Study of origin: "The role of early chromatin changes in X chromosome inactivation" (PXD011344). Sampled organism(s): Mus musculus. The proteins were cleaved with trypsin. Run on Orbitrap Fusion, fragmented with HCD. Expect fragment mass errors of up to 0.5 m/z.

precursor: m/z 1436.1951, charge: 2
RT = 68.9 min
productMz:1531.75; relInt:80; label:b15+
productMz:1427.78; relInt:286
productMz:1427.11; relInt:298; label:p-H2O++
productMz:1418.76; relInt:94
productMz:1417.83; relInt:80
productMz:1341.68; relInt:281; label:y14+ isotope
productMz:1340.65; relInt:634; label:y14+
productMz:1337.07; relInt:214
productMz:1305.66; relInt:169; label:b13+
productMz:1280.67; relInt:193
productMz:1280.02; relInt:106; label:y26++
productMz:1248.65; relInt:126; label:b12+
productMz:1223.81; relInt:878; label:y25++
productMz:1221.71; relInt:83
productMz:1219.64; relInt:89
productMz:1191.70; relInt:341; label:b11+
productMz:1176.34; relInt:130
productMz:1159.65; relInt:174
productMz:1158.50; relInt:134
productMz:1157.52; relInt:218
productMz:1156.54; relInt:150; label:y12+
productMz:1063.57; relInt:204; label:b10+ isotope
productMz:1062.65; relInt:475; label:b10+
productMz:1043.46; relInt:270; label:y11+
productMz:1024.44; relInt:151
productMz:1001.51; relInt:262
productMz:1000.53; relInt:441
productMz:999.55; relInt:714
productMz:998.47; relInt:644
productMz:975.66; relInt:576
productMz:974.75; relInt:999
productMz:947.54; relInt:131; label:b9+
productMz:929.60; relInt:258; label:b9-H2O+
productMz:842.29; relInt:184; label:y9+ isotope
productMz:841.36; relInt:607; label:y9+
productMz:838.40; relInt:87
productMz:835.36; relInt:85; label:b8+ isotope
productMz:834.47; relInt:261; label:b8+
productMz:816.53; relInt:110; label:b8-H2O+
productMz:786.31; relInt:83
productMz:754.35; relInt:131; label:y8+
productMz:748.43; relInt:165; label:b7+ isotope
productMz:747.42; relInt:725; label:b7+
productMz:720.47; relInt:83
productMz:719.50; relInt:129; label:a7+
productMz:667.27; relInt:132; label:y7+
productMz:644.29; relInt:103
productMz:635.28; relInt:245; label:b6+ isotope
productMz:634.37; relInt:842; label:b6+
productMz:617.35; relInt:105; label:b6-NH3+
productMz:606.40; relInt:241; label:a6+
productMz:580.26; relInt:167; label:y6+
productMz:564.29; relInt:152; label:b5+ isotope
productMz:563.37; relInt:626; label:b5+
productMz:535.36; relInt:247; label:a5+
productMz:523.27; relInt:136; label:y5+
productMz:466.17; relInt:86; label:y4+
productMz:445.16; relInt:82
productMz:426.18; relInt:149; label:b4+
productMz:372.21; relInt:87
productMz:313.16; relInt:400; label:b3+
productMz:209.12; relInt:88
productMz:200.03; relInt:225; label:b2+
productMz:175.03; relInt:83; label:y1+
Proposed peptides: {"AQLLHALSLDEGGPEPSLSDSSSGGSFGR": "99%"}
Modified residues: none; Formula: C121H191N35O46; Bond coverage: 22 of 28; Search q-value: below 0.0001; Taxon: Mus musculus